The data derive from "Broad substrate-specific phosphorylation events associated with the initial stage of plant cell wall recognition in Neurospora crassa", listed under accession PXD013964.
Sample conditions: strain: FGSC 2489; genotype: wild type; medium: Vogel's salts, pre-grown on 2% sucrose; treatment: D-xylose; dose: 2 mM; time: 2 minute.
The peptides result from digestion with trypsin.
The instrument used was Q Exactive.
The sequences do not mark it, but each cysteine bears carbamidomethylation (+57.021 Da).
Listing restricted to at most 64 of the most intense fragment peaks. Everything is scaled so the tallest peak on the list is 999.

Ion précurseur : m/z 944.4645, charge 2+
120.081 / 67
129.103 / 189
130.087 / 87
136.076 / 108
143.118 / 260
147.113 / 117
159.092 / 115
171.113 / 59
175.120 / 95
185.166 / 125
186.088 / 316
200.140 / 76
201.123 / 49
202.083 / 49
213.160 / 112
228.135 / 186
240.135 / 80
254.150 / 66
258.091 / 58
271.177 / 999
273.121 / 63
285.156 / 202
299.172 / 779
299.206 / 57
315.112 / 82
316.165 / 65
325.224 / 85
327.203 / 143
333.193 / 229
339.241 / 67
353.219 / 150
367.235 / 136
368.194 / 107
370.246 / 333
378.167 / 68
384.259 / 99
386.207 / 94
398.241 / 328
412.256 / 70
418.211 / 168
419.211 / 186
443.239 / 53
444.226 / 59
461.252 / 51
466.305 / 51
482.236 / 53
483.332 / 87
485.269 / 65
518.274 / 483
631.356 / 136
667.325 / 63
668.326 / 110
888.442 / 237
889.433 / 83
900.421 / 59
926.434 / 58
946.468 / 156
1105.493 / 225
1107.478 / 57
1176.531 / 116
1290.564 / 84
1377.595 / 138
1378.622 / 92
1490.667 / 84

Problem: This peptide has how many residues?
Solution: 18 residues.

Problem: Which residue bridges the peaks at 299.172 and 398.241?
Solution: They sit 99.069 apart, and that matches valine (V) (residue mass 99.068).

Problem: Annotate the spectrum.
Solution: 147.113 is y1 | 333.193 is y2 | 461.252 is y3 | 518.274 is y4 | 631.356 is y5 | 888.442 is y7 | 1105.493 is y9 | 1176.531 is y10 | 1290.564 is y11 | 1377.595 is y12 | 186.088 is b3 | 299.172 is b4 | 398.241 is b5 | 129.103 is y1-H2O | 130.087 is y1-NH3 | 316.165 is y2-NH3 | 443.239 is y3-H2O | 444.226 is y3-NH3 | 926.434 is b10-NH3 | 271.177 is a4 | 370.246 is a5 | 143.118 is GI-CO internal | 171.113 is GI internal | 185.166 is IV-CO internal | 201.123 is LS internal | 202.083 is SN internal | 213.160 is IV internal | 228.135 is GGI internal | 258.091 is PC internal | 273.121 is SNA internal | 315.112 is CGP internal | 327.203 is GGIV internal | 386.207 is LSNA internal | 159.092 is immonium W

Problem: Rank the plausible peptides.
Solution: AGGIVLSNACGPCIGQWK
Match probability: 99%

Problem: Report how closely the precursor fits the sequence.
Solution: Since the calculated m/z is 944.4638, the error works out to +0.7 ppm.